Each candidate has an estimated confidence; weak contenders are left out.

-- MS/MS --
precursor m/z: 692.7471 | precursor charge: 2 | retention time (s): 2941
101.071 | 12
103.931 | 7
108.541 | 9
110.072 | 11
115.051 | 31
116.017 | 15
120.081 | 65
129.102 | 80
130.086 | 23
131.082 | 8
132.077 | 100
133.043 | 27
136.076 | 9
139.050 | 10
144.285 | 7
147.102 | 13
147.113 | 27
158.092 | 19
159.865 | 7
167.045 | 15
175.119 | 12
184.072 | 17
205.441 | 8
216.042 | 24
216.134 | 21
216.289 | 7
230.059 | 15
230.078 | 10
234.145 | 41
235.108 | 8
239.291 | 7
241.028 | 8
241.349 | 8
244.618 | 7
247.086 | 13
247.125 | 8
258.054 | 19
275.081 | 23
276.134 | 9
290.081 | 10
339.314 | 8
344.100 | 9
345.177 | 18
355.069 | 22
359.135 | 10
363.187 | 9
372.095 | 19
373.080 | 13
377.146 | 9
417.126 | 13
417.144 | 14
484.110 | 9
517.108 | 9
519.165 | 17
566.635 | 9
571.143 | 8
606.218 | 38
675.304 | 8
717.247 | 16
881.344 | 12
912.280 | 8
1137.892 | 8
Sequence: NC(+57.02)NDFQY(+79.97)ESK 99%
PTMs: carbamidomethylation on C2 and phosphorylation on Y7 | Monoisotopic mass: 1383.4802 Da | Explained intensity: 49% | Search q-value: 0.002 | Measured neutral mass: 1383.480 Da
Fragment matches:
147.113  y1 +K
234.145  y2 +S
363.187  y3 +E
606.218  y4 +Y(+79.97)
881.344  y6 +FQ
275.081  b2 +NC(+57.02)
129.102  y1-H2O
130.086  y1-NH3
216.134  y2-H2O
345.177  y3-H2O
717.247  y5-NH3
258.054  b2-NH3
372.095  b3-NH3
247.086  a2
377.146  internal NDF
519.165  internal FQY(+79.97)
101.071  immonium Q
120.081  immonium F
133.043  immonium C(cam)
136.076  immonium Y
216.042  immonium Y(ph)

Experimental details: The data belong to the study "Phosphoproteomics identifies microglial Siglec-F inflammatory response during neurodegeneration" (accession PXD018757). The sample material stems from Mus musculus. Conditions of this sample: method: TMT labelled, phosphopeptide enrichment, LC-MS/MS; extract: phosphotyrosine enrichment. Cleaved with trypsin. Fragmentation: HCD.